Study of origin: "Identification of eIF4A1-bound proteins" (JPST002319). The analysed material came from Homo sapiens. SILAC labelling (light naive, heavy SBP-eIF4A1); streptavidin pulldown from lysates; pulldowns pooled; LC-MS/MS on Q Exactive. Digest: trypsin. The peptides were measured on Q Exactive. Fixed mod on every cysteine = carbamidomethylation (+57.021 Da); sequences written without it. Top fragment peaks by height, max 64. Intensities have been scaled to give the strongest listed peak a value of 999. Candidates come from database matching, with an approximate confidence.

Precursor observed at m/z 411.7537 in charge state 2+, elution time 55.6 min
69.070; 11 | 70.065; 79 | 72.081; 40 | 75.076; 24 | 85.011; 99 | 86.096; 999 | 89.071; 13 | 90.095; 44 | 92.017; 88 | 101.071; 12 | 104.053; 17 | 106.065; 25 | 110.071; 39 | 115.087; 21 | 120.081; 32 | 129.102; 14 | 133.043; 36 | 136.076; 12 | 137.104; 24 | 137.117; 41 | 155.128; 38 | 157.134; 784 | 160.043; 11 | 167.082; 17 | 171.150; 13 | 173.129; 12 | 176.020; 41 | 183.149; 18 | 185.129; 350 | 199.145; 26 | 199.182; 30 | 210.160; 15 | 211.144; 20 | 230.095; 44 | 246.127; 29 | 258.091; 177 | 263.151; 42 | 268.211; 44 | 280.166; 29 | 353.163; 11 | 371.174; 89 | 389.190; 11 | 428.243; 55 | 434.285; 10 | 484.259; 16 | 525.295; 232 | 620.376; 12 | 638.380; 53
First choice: AILPCIK(+8)
Est. probability: 50%
Alternative assignments: AIIPCIK(+8) (prob. 50%)
Mass alone cannot separate the I and L versions.
Peak annotations for the first candidate: 70.07 immonium P; 86.10 immonium L/I; 133.04 immonium C(cam); 137.12 y1-18; 155.13 y1; 157.13 a2; 183.15 internal-LP-28; 185.13 b2; 211.14 internal-LP; 230.10 internal-PC-28; 258.09 internal-PC; 263.15 y4^2+; 268.21 y2; 371.17 internal-LPC; 428.24 y3; 484.26 internal-ILPC; 525.30 y4; 638.38 y5